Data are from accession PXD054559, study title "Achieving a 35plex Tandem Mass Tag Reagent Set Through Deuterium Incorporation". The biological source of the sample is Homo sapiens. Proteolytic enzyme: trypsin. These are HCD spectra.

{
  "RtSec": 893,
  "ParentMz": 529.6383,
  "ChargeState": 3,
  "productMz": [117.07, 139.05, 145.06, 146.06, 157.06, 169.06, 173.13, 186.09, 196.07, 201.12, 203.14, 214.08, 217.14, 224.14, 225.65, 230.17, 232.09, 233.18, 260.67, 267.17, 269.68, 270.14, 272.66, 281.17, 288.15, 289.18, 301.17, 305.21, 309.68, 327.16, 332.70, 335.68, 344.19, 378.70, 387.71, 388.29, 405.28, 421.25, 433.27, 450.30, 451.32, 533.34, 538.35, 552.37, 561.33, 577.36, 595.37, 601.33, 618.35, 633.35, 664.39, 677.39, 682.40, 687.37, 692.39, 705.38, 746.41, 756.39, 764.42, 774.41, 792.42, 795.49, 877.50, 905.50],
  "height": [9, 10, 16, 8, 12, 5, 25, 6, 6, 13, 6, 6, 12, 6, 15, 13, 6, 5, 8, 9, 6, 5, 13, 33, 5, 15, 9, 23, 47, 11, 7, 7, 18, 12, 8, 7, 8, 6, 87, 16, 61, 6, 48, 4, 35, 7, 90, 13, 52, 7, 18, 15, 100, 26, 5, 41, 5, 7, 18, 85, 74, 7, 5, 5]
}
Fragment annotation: 117.07 int. GS-CO, 145.06 int. GS, 173.13 int. SL-CO, 186.09 int. QG, 201.12 int. SL, 214.08 int. GSS-H2O, 232.09 int. GSS, 260.67 y2-H2O++, 269.68 y2++, 270.14 int. SSL-H2O, 288.15 int. SSL, 289.18 y3-H2O++, 305.21 intact tag, 332.70 y4-H2O++, 405.28 a1, 433.27 b1, 451.32 y1, 533.34 a2, 538.35 y2, 561.33 b2, 577.36 y3-H2O, 595.37 y3, 601.33 b3-NH3, 618.35 b3, 664.39 y4-H2O, 677.39 a4, 682.40 y4, 687.37 b4-H2O, 705.38 b4, 764.42 a5, 774.41 b5-H2O, 792.42 b5, 795.49 y5, 877.50 a6, 905.50 b6
Top candidate: (+304.21)-QQGSSLSGSK(+304.21) 99%
Formula: C54[13C]14H117N15[15N]4O23
Mass error: +0.6 ppm
Cleavages seen: 9 of 9
Species: Homo sapiens
Residues whose order the peaks leave open: none